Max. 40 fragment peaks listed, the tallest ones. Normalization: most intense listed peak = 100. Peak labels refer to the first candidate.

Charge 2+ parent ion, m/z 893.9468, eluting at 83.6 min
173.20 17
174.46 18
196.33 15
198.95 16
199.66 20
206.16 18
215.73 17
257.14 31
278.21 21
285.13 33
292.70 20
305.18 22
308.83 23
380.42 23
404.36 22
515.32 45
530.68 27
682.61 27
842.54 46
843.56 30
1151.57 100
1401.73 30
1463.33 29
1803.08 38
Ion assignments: 305.18: y3 +SAK, 515.32: y5 +PL, 1151.57: y11, 1401.73: y13 +HL, 285.13: b2 +HF, 257.14: a2
Likeliest peptide: HFTHLSTGNYNPLSAK, probability 90%
Modified residues: none
Formula: C80H119N23O24
Monoisotopic mass: 1785.8798 Da
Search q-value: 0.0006
From protein: Polyphosphate kinase (ppk, O25654)
Precursor neutral mass: 1785.879 Da

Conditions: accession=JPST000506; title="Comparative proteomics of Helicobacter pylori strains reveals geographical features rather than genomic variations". Recorded for this sample: organism: Helicobacter pylori. Enzyme used for proteolysis: trypsin.